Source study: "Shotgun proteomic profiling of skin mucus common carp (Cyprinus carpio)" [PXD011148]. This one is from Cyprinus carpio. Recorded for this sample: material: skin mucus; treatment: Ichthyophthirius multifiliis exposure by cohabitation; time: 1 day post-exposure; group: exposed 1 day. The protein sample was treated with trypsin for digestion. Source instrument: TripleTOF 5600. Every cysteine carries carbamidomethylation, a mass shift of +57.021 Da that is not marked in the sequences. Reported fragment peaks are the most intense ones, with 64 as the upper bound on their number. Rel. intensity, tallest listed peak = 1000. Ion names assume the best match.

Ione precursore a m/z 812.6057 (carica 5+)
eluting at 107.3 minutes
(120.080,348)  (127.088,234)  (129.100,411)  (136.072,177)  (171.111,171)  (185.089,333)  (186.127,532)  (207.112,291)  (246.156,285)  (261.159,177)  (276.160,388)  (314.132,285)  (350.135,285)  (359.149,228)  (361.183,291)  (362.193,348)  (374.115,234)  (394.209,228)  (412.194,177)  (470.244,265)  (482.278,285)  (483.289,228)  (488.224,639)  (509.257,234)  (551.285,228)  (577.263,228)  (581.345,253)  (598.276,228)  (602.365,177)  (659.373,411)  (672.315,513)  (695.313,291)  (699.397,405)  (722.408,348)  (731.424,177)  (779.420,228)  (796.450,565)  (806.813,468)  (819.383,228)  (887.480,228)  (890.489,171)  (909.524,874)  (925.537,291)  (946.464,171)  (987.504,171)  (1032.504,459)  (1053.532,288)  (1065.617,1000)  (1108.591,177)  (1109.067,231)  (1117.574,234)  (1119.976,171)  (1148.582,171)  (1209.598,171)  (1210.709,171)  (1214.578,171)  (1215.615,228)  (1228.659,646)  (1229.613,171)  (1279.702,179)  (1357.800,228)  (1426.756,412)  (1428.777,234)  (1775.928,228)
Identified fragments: 120.080 = Imm-F; 136.072 = Imm-Y; 246.156 = y2; 350.135 = internal-SFD; 361.183 = internal-FVGG; 374.115 = b3; 482.278 = y4; 581.345 = y5; 672.315 = b6; 722.408 = y13 2+; 779.420 = y7-NH3; 796.450 = y7; 819.383 = b7; 909.524 = y8; 1032.504 = b10; 1053.532 = y19 2+; 1065.617 = y10; 1108.591 = y20-H2O 2+; 1109.067 = y20-NH3 2+; 1117.574 = y20 2+; 1214.578 = b12-H2O; 1228.659 = y11; 1426.756 = y13-NH3
Proposed peptides:
1) (+42.01)-SDEGKLFVGGLSFDTTEQSLEDAFSKYGVITNVHVAR | 90%
Modifications: acetylation on the N-terminus
Theoretical neutral mass: 4057.9909 Da
Error: +0.3 ppm
Matched intensity: 44%
Bonds covered: 14 of 36
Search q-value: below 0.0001
Measured neutral mass: 4057.992 Da